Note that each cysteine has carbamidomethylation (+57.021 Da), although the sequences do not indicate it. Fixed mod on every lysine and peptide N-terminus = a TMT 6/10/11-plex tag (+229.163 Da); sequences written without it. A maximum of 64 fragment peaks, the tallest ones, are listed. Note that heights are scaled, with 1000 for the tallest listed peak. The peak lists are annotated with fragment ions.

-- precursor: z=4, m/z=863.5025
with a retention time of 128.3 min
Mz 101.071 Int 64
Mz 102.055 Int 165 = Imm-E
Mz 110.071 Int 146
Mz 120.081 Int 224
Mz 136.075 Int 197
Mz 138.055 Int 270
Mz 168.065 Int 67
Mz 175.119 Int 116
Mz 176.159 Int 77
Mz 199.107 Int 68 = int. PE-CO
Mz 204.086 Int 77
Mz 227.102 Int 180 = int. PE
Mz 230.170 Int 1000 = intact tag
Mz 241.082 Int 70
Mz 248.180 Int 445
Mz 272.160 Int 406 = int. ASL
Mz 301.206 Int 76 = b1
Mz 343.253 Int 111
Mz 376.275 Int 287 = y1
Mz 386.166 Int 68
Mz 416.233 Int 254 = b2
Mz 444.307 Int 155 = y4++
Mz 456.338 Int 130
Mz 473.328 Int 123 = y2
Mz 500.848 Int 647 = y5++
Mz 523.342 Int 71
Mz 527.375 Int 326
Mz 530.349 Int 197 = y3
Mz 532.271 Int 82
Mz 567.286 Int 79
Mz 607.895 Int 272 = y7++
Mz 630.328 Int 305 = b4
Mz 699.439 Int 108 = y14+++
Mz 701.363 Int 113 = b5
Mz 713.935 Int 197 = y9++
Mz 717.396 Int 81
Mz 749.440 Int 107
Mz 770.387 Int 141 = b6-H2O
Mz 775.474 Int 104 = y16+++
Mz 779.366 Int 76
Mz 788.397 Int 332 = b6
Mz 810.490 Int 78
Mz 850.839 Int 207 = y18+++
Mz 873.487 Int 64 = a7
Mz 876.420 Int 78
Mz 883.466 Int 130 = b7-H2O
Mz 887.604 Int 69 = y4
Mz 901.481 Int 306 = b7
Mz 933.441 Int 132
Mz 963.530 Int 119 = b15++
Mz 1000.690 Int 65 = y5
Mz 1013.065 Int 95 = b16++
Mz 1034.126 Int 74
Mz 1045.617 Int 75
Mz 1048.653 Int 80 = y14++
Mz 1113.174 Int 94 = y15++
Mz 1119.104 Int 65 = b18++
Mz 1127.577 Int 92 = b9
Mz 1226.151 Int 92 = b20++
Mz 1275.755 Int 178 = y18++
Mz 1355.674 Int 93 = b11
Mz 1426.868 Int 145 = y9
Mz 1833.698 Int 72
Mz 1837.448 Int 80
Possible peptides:
1) ADVDASLPEVEGGVKVPDVDIKGPK	high, 99%
Elemental formula: C143[13C]16H264N32[15N]4O47 | Calculated monoisotopic mass: 3449.9793 Da | Precursor mass error: +0.5 ppm | Precursor neutral mass: 3449.981 Da | Order not shown by the fragments: V3-D4, P8-E9, G12-K15, P17-D18, V19-D20

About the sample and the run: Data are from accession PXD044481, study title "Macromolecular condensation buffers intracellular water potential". The biological material was derived from Mus musculus. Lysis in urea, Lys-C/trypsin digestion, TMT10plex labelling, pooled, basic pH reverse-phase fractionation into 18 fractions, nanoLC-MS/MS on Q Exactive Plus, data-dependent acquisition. Cleavage enzyme: trypsin. Precursor fragmentation: HCD.